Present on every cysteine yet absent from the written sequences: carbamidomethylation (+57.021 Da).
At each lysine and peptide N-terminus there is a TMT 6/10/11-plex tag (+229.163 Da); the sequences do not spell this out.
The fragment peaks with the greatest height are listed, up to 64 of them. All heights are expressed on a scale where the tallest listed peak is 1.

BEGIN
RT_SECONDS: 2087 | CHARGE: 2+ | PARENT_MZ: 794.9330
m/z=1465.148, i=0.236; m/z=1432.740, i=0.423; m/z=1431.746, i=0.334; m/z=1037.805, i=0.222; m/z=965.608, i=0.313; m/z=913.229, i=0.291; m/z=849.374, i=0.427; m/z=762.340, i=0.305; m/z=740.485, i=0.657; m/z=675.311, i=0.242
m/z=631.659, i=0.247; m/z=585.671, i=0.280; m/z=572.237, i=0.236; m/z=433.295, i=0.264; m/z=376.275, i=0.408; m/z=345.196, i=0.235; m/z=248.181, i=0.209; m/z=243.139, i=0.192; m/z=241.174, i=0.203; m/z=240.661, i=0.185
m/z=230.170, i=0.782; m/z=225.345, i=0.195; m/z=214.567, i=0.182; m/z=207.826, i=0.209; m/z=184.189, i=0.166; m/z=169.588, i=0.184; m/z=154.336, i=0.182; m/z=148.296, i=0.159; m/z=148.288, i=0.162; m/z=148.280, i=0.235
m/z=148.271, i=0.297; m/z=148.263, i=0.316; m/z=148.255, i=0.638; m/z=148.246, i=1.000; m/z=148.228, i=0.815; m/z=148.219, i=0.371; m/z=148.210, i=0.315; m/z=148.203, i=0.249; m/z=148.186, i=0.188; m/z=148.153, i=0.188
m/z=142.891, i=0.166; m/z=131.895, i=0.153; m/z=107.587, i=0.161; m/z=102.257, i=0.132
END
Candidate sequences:
* DGGSESSPPLGK (almost certain)
Formula: C62[13C]8H115N15[15N]2O24
Precursor error: +0.3 ppm
Share of listed intensity explained: 25%
Bonds covered: 6 of 11
Observed mass: 1587.851 Da
Ion assignments:
* 230.17 = intact tag
* 345.20 = b1
* 376.28 = y1
* 433.30 = y2
* 675.31 = b5
* 740.49 = y5
* 762.34 = b6
* 849.37 = b7

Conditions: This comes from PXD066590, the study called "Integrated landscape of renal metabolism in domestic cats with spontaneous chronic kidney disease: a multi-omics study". Source organism: Felis catus. The sample: material: kidney cortex. Enzyme: trypsin. Tandem mass spectra were obtained on Orbitrap Fusion Lumos.